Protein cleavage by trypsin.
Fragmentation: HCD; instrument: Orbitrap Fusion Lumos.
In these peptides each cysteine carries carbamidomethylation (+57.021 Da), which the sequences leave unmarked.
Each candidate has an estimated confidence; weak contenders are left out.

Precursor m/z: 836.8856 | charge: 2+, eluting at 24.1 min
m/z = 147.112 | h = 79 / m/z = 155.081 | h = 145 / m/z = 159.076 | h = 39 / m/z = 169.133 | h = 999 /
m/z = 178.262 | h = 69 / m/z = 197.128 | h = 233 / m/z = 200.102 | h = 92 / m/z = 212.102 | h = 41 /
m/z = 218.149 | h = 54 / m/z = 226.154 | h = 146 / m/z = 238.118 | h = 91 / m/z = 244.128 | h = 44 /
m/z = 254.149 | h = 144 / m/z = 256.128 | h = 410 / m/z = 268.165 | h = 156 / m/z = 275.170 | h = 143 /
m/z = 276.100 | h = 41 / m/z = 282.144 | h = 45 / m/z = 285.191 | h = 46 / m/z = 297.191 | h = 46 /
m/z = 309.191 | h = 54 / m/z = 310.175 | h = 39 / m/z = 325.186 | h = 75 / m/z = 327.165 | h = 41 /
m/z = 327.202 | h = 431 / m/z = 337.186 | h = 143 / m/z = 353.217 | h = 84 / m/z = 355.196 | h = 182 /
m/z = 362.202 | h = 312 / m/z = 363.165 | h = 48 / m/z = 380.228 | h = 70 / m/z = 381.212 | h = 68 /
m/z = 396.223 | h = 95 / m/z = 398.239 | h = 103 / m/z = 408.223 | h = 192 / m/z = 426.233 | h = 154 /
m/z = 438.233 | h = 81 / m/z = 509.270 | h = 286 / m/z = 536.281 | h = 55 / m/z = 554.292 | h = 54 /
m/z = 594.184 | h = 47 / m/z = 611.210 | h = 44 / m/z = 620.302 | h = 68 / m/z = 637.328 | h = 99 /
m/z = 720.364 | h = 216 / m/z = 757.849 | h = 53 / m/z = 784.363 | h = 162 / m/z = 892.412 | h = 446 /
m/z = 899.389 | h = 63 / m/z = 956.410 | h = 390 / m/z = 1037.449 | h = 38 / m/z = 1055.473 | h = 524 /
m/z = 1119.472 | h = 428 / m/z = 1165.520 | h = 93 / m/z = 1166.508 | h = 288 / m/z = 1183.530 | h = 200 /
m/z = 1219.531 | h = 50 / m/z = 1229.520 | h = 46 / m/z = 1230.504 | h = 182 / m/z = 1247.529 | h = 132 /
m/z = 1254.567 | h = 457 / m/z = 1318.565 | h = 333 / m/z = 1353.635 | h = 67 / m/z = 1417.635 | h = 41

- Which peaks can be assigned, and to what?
  y1 +K (147.11), y2 +A (218.15), y3 +G (275.17), y4 +S (362.20), y5 +F (509.27), y6 +Q (637.33), y7 +M[+15.9949] (784.36), y8 +D (899.39), y9 +G (956.41), y10 +Y (1119.47), y11 +Q (1247.53), y12 +A (1318.57), y13 +V (1417.64), y14²⁺ +P (757.85), b2 +TG (159.08), b3 +P (256.13), b4 +V (355.20), b5 +A (426.23), b6 +Q (554.29), y6-NH3 (620.30), y7-CH4SO (720.36), y9-CH4SO (892.41), y10-CH4SO (1055.47), y11-CH4SO (1183.53), y11-H2O (1229.52), y11-NH3 (1230.50), y12-CH4SO (1254.57), y13-CH4SO (1353.64), b3-H2O (238.12), b4-H2O (337.19), b5-H2O (408.22), b6-H2O (536.28), a4 (327.20), a5 (398.24), int GP (155.08), int PV-CO (169.13), int PV (197.13), int AQ (200.10), int GPV (254.15), int PVA (268.17), int M[+15.9949]Q (276.10), int GPVA (325.19), int AQY (363.17), int PVAQ (396.22)

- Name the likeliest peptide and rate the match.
  TGPVAQYGDM[+15.9949]QFSGAK
Assignment confidence: firm
Could also be: none

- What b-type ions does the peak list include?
  b2, b3, b4, b5 and b6.

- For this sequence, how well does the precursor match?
  The theoretical value, m/z 836.8854, yields a relative error of +0.2 ppm.

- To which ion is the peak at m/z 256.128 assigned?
  Identity of m/z 256.128: b3 - the first 3 residues (TGP), charge 1+.

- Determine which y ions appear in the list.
  y1, y2, y3, y4, y5, y6, y7, y8, y9, y10, y11, y12, y13 and y14.